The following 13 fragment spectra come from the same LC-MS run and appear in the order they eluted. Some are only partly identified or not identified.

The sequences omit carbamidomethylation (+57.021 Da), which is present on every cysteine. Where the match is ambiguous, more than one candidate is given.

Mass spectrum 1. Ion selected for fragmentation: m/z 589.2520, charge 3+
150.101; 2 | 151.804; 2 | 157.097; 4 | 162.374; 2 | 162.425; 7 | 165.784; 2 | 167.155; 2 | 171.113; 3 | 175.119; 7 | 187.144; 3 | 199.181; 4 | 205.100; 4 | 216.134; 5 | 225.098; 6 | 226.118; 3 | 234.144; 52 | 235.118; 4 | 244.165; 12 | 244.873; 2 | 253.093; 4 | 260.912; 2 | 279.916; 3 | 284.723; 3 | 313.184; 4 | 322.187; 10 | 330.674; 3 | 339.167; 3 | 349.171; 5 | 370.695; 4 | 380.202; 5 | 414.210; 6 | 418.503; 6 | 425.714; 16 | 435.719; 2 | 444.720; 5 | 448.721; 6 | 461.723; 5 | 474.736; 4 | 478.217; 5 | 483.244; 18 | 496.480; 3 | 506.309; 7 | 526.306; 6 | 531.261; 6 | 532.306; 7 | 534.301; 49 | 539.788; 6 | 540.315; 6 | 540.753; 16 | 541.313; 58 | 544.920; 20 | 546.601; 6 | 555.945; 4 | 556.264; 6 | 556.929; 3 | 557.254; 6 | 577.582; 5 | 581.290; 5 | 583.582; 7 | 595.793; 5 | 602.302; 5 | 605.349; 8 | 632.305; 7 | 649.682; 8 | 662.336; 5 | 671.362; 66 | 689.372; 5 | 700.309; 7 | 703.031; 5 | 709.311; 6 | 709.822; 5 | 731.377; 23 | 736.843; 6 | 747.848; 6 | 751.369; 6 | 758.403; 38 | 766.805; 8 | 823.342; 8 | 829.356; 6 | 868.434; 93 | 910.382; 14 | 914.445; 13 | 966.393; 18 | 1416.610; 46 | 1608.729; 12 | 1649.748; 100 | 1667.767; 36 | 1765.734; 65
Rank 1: RLTYHSS(+79.97)SFEEDSK (prob. 55%); RLTYHS(+79.97)SSFEEDSK (prob. 20%); RLTYHSSS(+79.97)FEEDSK (prob. 20%)
The doubt is over which residue is modified.
Measured neutral mass: 1764.734 Da
Ion assignments for the first candidate:
m/z 671.362: b5
m/z 1765.734: precursor
m/z 234.144: y2
m/z 534.301: b4
m/z 910.382: y8-H3PO4
m/z 914.445: b8-H3PO4
m/z 823.342: y7-H2O
m/z 766.805: b12²⁺
m/z 506.309: a4
m/z 583.582: precursor-NH3³⁺
m/z 531.261: b9-H3PO4²⁺
m/z 414.210: b7-H3PO4²⁺
m/z 216.134: y2-H2O
m/z 349.171: y3
m/z 478.217: y4
m/z 370.695: b6-H2O²⁺

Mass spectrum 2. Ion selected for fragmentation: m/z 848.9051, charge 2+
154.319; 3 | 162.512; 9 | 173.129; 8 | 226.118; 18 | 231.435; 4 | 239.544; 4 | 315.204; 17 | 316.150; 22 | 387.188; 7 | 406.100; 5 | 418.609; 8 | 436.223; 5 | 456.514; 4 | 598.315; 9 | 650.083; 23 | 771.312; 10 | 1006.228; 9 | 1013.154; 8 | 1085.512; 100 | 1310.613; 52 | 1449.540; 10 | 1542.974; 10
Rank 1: SLDAPQPSDSTPADPAK (prob. 90%)
PTMs: none
Calculated monoisotopic mass: 1695.7952 Da
Share of listed intensity explained: 67%
Measured neutral mass: 1695.796 Da
Ion assignments:
m/z 1085.512: y11
m/z 1310.613: y13
m/z 316.150: b3
m/z 226.118: int(PQ)
m/z 315.204: y3
m/z 598.315: y6
m/z 173.129: a2
m/z 387.188: b4

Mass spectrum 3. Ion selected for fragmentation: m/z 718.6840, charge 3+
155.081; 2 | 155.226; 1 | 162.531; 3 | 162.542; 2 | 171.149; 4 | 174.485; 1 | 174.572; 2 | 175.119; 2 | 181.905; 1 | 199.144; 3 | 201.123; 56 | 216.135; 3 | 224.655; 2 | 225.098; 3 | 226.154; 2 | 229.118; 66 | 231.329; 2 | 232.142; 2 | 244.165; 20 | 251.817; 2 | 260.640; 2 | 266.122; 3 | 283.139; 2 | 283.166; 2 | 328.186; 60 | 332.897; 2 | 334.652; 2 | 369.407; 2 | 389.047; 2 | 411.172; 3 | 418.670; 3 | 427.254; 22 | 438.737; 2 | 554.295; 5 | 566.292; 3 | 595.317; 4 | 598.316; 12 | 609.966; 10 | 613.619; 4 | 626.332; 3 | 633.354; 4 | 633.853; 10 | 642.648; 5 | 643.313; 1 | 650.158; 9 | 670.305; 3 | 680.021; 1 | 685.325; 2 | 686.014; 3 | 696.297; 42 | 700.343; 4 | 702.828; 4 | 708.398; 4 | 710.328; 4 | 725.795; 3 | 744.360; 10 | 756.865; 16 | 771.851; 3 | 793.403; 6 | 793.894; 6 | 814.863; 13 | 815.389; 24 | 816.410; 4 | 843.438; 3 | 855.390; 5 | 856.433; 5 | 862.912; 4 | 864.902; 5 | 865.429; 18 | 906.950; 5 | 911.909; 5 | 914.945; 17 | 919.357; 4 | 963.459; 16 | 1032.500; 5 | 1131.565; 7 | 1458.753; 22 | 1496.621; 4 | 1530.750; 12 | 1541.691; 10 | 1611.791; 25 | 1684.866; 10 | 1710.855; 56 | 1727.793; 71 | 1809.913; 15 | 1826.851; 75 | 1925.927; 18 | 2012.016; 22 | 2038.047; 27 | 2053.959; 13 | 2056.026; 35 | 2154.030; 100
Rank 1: DLVVVSHWEAGHKPSTS(+79.97)PK (prob. 90%); DLVVVSHWEAGHKPST(+79.97)SPK (prob. 5%)
The doubt is over which residue is modified.
PTMs: phosphorylation on S17
Calculated monoisotopic mass: 2153.0307 Da
Share of listed intensity explained: 58%
Measured neutral mass: 2153.030 Da
Ion assignments for the first candidate:
m/z 2154.030: precursor
m/z 1826.851: y16
m/z 1727.793: y15
m/z 229.118: b2
m/z 328.186: b3
m/z 201.123: a2
m/z 696.297: y6
m/z 1458.753: b13
m/z 427.254: b4
m/z 244.165: y2
m/z 1925.927: y17
m/z 963.459: y17²⁺
m/z 814.863: y14²⁺
m/z 1530.750: y14-H3PO4
m/z 598.316: y6-H3PO4
m/z 1541.691: y13
m/z 642.648: y17³⁺
m/z 906.950: b17-H3PO4²⁺
m/z 855.390: y15-H2O²⁺
m/z 702.828: y12²⁺
m/z 171.149: int(VV-CO)
m/z 225.098: int(SH)
m/z 199.144: int(VV)
m/z 226.154: y2-H2O

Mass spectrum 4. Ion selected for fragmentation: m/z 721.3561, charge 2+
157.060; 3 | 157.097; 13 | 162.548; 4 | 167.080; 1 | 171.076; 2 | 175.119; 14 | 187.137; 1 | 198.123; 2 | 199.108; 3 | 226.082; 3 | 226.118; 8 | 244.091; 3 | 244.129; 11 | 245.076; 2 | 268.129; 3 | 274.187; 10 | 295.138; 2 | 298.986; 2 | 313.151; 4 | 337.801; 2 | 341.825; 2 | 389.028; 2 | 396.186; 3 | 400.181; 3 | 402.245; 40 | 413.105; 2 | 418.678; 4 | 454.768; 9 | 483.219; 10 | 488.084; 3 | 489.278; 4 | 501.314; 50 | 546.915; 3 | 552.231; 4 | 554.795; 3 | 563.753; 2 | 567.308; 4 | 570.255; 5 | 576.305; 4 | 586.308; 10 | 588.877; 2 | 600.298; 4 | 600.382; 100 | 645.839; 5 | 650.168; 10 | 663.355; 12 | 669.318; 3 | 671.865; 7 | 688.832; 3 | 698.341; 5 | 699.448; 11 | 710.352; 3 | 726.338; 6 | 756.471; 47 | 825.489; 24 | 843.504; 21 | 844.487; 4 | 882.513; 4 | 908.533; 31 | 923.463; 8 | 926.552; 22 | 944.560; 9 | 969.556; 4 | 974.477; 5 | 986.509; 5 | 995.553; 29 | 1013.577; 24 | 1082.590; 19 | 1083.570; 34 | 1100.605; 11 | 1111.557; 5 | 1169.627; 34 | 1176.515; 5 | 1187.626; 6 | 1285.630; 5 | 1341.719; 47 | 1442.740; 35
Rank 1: GVSSS(+79.97)TSGVVVQVR (prob. 80%); GVSSSTS(+79.97)GVVVQVR (prob. 10%); GVSSST(+79.97)SGVVVQVR (prob. 10%)
The doubt is over which residue is modified.
Measured neutral mass: 1440.698 Da
Ion assignments for the first candidate:
m/z 600.382: y5
m/z 501.314: y4
m/z 756.471: y7
m/z 402.245: y3
m/z 825.489: y8-H2O
m/z 1013.577: y10-H3PO4
m/z 843.504: y8
m/z 175.119: y1
m/z 157.097: b2
m/z 1100.605: y11-H3PO4
m/z 699.448: y6
m/z 244.129: b3
m/z 274.187: y2
m/z 944.560: y9
m/z 226.118: b3-H2O
m/z 1187.626: y12-H3PO4
m/z 1111.557: y10
m/z 313.151: b4-H2O
m/z 400.181: b5-H3PO4
m/z 413.105: int(S(+79.97)TSG)

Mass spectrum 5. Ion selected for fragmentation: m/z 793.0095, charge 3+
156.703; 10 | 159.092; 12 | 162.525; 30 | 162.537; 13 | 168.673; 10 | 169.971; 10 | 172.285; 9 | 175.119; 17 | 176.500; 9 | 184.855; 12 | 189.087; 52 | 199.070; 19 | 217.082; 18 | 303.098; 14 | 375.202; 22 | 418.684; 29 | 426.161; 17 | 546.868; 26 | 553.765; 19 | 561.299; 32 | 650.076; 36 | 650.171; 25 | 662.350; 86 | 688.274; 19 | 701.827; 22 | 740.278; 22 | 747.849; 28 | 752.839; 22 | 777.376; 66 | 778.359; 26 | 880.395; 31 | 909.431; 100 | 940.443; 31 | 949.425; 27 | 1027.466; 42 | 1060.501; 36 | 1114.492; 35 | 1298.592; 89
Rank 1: DTSSAIISHS(+79.97)PSSSYDTSVEAR (prob. 95%)
PTMs: phosphorylation on S10
Calculated monoisotopic mass: 2376.0118 Da
Share of listed intensity explained: 59%
Measured neutral mass: 2376.007 Da
Ion assignments:
m/z 909.431: y17-H3PO4²⁺
m/z 1298.592: y12
m/z 662.350: y6
m/z 777.376: y7
m/z 189.087: a2
m/z 1027.466: y9
m/z 1114.492: y10
m/z 561.299: y5
m/z 940.443: y8
m/z 949.425: y17-H2O²⁺
m/z 752.839: y14-H3PO4²⁺
m/z 375.202: y3
m/z 199.070: b2-H2O
m/z 217.082: b2
m/z 175.119: y1

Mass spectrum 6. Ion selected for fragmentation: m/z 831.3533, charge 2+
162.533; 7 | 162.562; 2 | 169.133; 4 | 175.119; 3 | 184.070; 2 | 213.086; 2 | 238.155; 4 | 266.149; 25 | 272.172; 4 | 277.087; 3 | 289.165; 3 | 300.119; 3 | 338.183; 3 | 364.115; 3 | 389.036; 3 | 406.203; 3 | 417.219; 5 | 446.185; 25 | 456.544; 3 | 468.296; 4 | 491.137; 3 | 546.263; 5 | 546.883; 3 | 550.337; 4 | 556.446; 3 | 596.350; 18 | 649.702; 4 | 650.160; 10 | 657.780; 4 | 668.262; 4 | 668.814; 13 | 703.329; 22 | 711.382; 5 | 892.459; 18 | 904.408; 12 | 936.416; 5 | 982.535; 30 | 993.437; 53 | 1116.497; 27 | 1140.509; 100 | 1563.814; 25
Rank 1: ASS(+79.97)PVFGGTMTEQNR (prob. 98%)
PTMs: phosphorylation on S3
Calculated monoisotopic mass: 1660.6916 Da
Share of listed intensity explained: 44%
Measured neutral mass: 1660.692 Da
Ion assignments:
m/z 1140.509: y10
m/z 993.437: y9
m/z 703.329: y13-H3PO4²⁺
m/z 668.814: y12²⁺
m/z 936.416: y8
m/z 417.219: y3
m/z 546.263: y4
m/z 175.119: y1
m/z 289.165: y2

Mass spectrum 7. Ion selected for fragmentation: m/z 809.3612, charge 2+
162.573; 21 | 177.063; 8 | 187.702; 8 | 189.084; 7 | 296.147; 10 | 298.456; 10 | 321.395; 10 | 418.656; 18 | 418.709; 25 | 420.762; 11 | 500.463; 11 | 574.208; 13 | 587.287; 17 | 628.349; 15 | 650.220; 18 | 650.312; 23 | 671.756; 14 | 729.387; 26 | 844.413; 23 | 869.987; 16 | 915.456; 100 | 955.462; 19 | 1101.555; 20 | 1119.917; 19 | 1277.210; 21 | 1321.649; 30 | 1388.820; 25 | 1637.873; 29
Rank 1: TSFT(+79.97)SVADTPENLR (prob. 60%); TS(+79.97)FTSVADTPENLR (prob. 15%); T(+79.97)SFTSVADTPENLR (prob. 10%)
The doubt is over which residue is modified.
Measured neutral mass: 1616.708 Da
Ion assignments for the first candidate:
m/z 915.456: y8
m/z 729.387: y6
m/z 844.413: y7
m/z 1101.555: y10
m/z 628.349: y5
m/z 189.084: b2

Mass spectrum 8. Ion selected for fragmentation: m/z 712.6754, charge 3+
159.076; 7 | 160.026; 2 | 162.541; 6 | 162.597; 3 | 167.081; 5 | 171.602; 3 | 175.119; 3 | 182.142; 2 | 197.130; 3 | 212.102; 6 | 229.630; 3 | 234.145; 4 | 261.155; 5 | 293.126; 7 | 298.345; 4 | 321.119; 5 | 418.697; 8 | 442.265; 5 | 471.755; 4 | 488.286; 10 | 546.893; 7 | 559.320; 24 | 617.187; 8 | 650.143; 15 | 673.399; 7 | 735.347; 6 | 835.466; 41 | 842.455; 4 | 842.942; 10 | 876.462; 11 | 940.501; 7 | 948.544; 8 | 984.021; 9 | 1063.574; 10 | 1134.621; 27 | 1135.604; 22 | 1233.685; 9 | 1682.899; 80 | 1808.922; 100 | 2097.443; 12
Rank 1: ASAGS(+79.97)PTGGHVADIYLANLNK (prob. 85%); ASAGSPT(+79.97)GGHVADIYLANLNK (prob. 10%)
The doubt is over which residue is modified.
PTMs: phosphorylation on S5
Calculated monoisotopic mass: 2135.0048 Da
Share of listed intensity explained: 69%
Measured neutral mass: 2135.004 Da
Ion assignments for the first candidate:
m/z 1808.922: y18-H3PO4
m/z 1682.899: y16
m/z 835.466: y7
m/z 1134.621: y10
m/z 559.320: y5
m/z 876.462: y17-H3PO4²⁺
m/z 488.286: y4
m/z 1063.574: y9
m/z 984.021: y20-H3PO4²⁺
m/z 1233.685: y11
m/z 948.544: y8
m/z 159.076: b2
m/z 940.501: y19-H3PO4²⁺
m/z 212.102: b3-H2O
m/z 261.155: y2

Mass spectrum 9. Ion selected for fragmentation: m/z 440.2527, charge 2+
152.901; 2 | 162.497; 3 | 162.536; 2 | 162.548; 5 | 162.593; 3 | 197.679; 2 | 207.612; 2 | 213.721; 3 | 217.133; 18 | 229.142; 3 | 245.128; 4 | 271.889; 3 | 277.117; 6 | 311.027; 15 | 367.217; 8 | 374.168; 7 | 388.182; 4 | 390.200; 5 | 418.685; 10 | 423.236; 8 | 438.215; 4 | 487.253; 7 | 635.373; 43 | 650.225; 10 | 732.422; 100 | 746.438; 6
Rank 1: FPELFVK (prob. 90%)
PTMs: none
Calculated monoisotopic mass: 878.4902 Da
Share of listed intensity explained: 65%
Measured neutral mass: 878.491 Da
Ion assignments:
m/z 732.422: y6
m/z 635.373: y5
m/z 217.133: a2
m/z 487.253: b4
m/z 374.168: b3
m/z 390.200: int(ELF)
m/z 245.128: b2

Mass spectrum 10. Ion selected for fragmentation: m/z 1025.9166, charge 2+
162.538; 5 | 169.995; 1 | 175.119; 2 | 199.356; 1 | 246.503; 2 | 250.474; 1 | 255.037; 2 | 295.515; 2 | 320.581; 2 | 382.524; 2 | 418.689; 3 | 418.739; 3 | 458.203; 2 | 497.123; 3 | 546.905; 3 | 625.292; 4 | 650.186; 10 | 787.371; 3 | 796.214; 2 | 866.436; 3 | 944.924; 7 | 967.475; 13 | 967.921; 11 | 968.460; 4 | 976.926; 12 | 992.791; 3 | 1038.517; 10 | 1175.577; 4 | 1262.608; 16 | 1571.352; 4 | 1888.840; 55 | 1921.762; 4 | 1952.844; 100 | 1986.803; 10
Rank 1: S(+79.97)MDM(+15.99)DISHATQISSEFR (prob. 65%); S(+79.97)M(+15.99)DMDISHATQISSEFR (prob. 25%)
The doubt is over which residue is modified.
Measured neutral mass: 2049.819 Da
Ion assignments for the first candidate:
m/z 1262.608: y11
m/z 967.475: y8
m/z 976.926: precursor-H3PO4²⁺
m/z 1038.517: y9
m/z 1175.577: y10
m/z 625.292: y5
m/z 866.436: y7
m/z 175.119: y1

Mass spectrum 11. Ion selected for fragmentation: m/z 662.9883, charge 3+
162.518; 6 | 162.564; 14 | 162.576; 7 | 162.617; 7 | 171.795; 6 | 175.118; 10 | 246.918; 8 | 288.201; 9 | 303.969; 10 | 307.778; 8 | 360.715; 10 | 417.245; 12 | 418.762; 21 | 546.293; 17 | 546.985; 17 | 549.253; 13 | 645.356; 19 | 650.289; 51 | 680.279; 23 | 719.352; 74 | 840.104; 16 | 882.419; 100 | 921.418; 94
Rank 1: RNS(+79.97)IEIAGLAYGLENMR (prob. 90%)
PTMs: phosphorylation on S3
Calculated monoisotopic mass: 1985.9394 Da
Share of listed intensity explained: 57%
Measured neutral mass: 1985.943 Da
Ion assignments:
m/z 882.419: y7
m/z 921.418: b8
m/z 719.352: y6
m/z 680.279: b5
m/z 549.253: y4
m/z 175.118: y1

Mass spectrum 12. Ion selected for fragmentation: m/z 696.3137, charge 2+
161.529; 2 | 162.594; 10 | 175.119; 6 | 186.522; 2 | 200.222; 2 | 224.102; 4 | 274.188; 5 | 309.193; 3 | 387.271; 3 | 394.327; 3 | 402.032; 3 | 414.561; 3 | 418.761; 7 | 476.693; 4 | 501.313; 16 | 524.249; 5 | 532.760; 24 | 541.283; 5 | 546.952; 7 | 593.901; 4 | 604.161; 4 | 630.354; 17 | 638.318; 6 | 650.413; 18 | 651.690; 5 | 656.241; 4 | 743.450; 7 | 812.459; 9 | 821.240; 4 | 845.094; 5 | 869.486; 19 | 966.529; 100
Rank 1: (-17.03)-QTDPGS(+79.97)LENLVR (prob. 99%)
PTMs: cyclisation to pyroglutamate on the N-terminus and phosphorylation on S6
Calculated monoisotopic mass: 1390.6130 Da
Share of listed intensity explained: 66%
Measured neutral mass: 1390.613 Da
Ion assignments:
m/z 966.529: y9-H3PO4
m/z 532.760: y9²⁺
m/z 869.486: y8-H3PO4
m/z 630.354: y5
m/z 501.313: y4
m/z 812.459: y7-H3PO4
m/z 175.119: y1
m/z 524.249: y9-NH3²⁺
m/z 274.188: y2
m/z 541.283: y10-H3PO4²⁺
m/z 387.271: y3

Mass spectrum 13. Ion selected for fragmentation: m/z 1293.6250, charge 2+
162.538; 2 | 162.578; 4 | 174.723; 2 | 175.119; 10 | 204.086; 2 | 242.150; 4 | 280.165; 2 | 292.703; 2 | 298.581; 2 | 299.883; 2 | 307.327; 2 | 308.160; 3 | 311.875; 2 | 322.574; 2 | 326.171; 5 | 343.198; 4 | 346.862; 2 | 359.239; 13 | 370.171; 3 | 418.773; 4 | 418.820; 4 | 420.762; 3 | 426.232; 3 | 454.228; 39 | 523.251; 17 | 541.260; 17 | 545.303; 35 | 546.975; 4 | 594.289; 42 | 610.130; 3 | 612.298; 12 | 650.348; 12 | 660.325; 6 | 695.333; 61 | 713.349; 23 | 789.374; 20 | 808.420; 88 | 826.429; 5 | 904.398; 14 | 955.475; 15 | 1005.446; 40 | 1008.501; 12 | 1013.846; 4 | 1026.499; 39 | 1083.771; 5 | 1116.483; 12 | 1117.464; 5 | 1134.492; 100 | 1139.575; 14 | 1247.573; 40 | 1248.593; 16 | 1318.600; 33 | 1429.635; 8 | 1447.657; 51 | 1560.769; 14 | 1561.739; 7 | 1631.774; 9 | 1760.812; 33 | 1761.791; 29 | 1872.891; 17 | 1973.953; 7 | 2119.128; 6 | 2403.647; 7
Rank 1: (-17.03)-QTLQSATIEAIEAIETDEDGEAIR (prob. 99%)
PTMs: cyclisation to pyroglutamate on the N-terminus
Calculated monoisotopic mass: 2585.2344 Da
Share of listed intensity explained: 82%
Measured neutral mass: 2585.235 Da
Ion assignments:
m/z 1134.492: y10
m/z 808.420: b8-H2O
m/z 695.333: b7-H2O
m/z 1447.657: y13
m/z 594.289: b6-H2O
m/z 1005.446: y9
m/z 1247.573: y11
m/z 454.228: b4
m/z 1026.499: b10
m/z 545.303: y5
m/z 1318.600: y12
m/z 1760.812: y16
m/z 713.349: b7
m/z 789.374: y7
m/z 523.251: b5-H2O
m/z 541.260: b5
m/z 955.475: b9
m/z 904.398: y8
m/z 359.239: y3
m/z 1116.483: y10-H2O
m/z 1008.501: b10-H2O
m/z 612.298: b6
m/z 175.119: y1
m/z 1631.774: y15
m/z 1429.635: y13-H2O
m/z 660.325: y6
m/z 826.429: b8
m/z 326.171: b3
m/z 1117.464: y10-NH3
m/z 242.150: int(LQ)
m/z 343.198: int(TLQ)
m/z 308.160: b3-H2O
m/z 426.232: a4

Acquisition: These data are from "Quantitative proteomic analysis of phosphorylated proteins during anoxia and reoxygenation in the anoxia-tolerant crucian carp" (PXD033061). This sample is of Carassius carassius origin. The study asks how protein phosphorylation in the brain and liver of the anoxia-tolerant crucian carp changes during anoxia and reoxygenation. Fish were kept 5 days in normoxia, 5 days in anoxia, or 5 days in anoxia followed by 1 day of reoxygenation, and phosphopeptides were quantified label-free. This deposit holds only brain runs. Experimental condition: material: brain; extract: phosphopeptides (TiO2 enrichment). Digestion enzyme: trypsin. Mass spectrometer: Q Exactive.